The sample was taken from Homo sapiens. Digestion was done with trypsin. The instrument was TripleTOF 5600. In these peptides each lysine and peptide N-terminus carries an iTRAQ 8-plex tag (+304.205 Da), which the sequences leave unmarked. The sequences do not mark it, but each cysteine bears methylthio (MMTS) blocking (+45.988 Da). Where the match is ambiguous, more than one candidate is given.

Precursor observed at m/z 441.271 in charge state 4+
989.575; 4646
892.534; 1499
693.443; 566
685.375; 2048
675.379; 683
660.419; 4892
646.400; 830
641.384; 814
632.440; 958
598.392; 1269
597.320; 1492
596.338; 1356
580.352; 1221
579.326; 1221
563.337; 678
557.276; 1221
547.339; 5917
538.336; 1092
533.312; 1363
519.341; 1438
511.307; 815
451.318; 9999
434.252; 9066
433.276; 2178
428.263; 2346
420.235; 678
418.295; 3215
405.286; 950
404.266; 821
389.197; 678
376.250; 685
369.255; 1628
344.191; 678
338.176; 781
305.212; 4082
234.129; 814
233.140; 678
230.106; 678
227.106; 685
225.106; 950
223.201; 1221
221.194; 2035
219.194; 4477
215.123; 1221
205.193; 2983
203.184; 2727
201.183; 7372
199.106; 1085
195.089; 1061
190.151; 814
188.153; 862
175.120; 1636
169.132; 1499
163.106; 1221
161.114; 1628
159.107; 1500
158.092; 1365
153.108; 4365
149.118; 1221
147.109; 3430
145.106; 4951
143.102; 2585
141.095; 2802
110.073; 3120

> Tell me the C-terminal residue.
K, lysine.

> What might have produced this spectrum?
ELLLPGNNRK, 90%

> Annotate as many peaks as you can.
305.212 intact tag; 434.252 b(1); 451.318 y(1); 519.341 a(2); 547.339 b(2); 632.440 a(3); 660.419 b(3); 892.534 y(5); 989.575 y(6)